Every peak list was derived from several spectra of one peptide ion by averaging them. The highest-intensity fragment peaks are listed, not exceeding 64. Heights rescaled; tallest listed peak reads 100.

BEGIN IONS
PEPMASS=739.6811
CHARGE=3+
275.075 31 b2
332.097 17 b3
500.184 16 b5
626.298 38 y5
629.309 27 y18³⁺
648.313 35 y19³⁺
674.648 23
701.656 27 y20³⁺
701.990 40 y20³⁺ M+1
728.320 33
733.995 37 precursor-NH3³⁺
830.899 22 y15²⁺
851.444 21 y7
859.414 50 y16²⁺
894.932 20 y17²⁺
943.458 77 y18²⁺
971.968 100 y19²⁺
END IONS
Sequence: NC(+57.02)GPAGGNTTLHGEPKPPPC(+57.02)R (90%)
Modified residues: carbamidomethylation on C2 and carbamidomethylation on C20
Molecular formula: C91H145N31O30S2
Intensity explained: 91%
Cleavages seen: 8 of 20

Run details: Species sampled: Zea mays. These are CID spectra.